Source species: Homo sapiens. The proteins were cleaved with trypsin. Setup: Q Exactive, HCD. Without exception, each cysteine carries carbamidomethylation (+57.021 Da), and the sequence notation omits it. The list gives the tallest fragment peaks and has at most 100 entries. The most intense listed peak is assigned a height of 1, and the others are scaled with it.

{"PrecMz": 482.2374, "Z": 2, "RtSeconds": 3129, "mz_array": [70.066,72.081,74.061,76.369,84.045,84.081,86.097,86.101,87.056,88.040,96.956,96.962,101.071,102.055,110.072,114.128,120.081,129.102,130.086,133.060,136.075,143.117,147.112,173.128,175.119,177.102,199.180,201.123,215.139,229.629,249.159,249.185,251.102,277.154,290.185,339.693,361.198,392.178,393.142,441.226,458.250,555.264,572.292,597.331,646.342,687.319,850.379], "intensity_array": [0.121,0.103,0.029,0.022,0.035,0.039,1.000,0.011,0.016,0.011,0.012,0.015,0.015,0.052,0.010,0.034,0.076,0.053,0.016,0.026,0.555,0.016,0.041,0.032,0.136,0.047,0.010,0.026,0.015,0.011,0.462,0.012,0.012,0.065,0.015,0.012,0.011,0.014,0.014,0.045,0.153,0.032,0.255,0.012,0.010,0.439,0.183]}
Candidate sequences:
1. LYDNPWR - 99%
PTMs: none
Calculated monoisotopic mass: 962.4610 Da
Explained intensity: 81%
Cleavages seen: 6 of 6
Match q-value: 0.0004
Protein: Leucine-rich repeat-containing protein 15 (LRRC15, Q8TF66)
Location: 420-426
Taxon: Homo sapiens
Neutral mass: 962.460 Da
Identified fragments: 70.066 [imm P] | 86.097 [imm L/I] | 87.056 [imm N] | 88.040 [imm D] | 136.075 [imm Y] | 175.119 [y1] | 249.159 [a2] | 277.154 [b2] | 361.198 [y2] | 392.178 [b3] | 393.142 [internal-YDN] | 441.226 [y3-NH3] | 458.250 [y3] | 555.264 [y4-NH3] | 572.292 [y4] | 687.319 [y5] | 850.379 [y6]